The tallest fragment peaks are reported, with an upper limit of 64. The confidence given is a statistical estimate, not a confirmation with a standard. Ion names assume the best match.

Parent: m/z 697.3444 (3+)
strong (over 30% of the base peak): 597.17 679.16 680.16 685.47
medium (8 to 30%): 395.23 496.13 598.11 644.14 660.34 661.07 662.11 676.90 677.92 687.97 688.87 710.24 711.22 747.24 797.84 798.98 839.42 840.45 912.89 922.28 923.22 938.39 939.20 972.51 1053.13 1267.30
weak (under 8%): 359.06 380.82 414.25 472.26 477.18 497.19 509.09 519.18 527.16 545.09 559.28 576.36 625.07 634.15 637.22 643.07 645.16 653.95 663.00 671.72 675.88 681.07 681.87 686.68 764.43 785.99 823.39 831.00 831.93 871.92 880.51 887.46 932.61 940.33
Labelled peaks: y3 = 395.23; y4 = 496.13; y5 = 597.17; y6 = 710.24; y7 = 823.39; y8 = 938.39; y9^2 = 519.18; b5 = 545.09; b11 = 1267.30; b11^2 = 634.15; b13^2 = 747.24; b14^2 = 797.84; b17^2 = 972.51; b15-H2O^2 = 839.42; b16-H2O^2 = 912.89; y4 iso1 = 497.19; y5 iso1 = 598.11
Possible sequences:
* ETVSQTDYEVDLITTFTK (99%)
Modifications: none; Formula: C92H144N20O35; Order taken from the database: E1-Q5, T6-E9, F16-T17

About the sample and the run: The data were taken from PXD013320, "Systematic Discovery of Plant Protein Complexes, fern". The sample was obtained from Ceratopteris richardii. Sample conditions: run type: fraction series; material: frond extract; extract: native extract, size exclusion chromatography. Enzyme: trypsin. The mass spectrometer was Orbitrap Fusion. Fragments were measured at unit resolution, so match them within 0.5 m/z.